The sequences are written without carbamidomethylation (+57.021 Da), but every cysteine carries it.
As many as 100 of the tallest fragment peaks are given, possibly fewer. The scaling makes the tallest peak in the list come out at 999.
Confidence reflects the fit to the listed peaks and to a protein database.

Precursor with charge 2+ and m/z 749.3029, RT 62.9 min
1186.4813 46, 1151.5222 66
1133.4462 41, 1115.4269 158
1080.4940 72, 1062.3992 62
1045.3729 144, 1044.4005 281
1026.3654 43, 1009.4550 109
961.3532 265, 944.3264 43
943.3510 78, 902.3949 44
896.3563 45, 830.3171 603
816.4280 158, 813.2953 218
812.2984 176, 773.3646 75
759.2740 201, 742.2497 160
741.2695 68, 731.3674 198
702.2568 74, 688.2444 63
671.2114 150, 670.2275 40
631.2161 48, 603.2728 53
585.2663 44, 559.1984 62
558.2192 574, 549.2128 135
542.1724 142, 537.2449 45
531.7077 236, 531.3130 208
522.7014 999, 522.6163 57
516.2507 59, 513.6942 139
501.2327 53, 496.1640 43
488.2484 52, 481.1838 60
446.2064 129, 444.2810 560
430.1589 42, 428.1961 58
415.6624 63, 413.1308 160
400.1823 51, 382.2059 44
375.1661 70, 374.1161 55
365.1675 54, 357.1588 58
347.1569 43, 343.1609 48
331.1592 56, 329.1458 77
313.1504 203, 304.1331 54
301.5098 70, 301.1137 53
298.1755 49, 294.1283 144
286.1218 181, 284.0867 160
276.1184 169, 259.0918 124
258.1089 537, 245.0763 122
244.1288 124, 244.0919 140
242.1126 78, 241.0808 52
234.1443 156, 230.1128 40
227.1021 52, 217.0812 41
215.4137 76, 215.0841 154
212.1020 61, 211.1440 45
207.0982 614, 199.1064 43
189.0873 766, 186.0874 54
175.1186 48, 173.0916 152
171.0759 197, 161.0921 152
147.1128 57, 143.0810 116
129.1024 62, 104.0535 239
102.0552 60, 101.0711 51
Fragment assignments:
207.10: y2
294.13: y3
365.17: y4
537.24: y6
186.09: b2
301.11: b3
430.16: b4
559.20: b5
688.24: b6
759.27: b7
830.32: b8
961.35: b9
1062.40: b10
1133.45: b11
189.09: y2-H2O
276.12: y3-H2O
347.16: y4-H2O
284.09: b3-NH3
413.13: b4-NH3
542.17: b5-NH3
670.23: b6-H2O
671.21: b6-NH3
741.27: b7-H2O
742.25: b7-NH3
812.30: b8-H2O
813.30: b8-NH3
943.35: b9-H2O
944.33: b9-NH3
1044.40: b10-H2O
1045.37: b10-NH3
1115.43: b11-H2O
1186.48: b12-H2O
101.07: a1
143.08: AA internal
173.09: TA internal
212.10: AAS-H2O internal
217.08: DE-CO internal
230.11: AAS internal
241.08: EE-H2O internal
244.13: TAA internal
245.08: DE internal
259.09: EE internal
286.12: AMT-H2O internal
304.13: AMT internal
331.16: TAAS internal
374.12: DEE internal
102.06: immonium E
104.05: immonium M
Peptide call: QGDEEEAAMTAASTS (99%)
Matched intensity: 50%
Bonds covered: 12 of 14
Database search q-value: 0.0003
Protein: RETREG1-3/ARL6IP-like N-terminal reticulon-homology domain-containing protein (FAM134A, A0A8V0ZJY0)
Residues: 545-559
Taxon: Gallus gallus
Neutral mass: 1496.591 Da

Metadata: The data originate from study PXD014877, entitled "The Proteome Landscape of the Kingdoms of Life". Sample details: organism: Gallus gallus; fraction: high-pH fraction 7. Protease: trypsin. Acquired on Q Exactive with HCD.